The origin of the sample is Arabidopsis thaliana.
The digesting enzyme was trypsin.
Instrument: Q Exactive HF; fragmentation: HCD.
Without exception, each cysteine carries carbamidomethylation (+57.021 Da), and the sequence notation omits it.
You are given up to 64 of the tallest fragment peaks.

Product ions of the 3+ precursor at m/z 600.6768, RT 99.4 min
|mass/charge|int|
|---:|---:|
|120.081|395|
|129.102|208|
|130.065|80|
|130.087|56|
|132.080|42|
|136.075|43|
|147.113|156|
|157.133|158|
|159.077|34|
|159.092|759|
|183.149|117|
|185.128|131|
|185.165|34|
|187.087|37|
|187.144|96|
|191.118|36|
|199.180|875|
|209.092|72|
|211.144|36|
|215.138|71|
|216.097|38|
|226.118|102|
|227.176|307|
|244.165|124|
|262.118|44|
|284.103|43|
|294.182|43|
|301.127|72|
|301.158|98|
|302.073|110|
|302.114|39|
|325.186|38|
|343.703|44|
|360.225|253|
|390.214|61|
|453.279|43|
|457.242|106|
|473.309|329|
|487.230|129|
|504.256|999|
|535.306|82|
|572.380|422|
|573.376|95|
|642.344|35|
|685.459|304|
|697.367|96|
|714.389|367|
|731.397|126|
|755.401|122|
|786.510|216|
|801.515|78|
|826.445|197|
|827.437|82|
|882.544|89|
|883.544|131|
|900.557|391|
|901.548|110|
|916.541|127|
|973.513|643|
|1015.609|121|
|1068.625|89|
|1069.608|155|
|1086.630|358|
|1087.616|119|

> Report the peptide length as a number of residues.
The peptide has 16 residues.

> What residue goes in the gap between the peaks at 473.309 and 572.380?
The residue mass of valine (V) is 99.068, which matches the gap of 99.071.

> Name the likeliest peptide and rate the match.
1. NKFNPLWNTLVLGGVK, probability 0.99

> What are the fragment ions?
120.081 imm. F, 129.102 y1-H2O+, 130.087 y1-NH3+, 147.113 y1+, 159.092 imm. W, 183.149 PL-CO internal, 187.144 TL-CO internal, 211.144 PL internal, 215.138 TL internal, 216.097 NT internal, 226.118 b2-NH3+, 262.118 FN internal, 301.127 WN internal, 301.158 b5++, 325.186 NPL internal, 360.225 y4+, 390.214 b3+, 473.309 y5+, 487.230 b4-NH3+, 504.256 b4+, 535.306 y10-NH3++, 572.380 y6+, 685.459 y7+, 697.367 b6-NH3+, 714.389 b6+, 786.510 y8+, 882.544 y9-H2O+, 900.557 y9+, 1068.625 y10-H2O+, 1069.608 y10-NH3+, 1086.630 y10+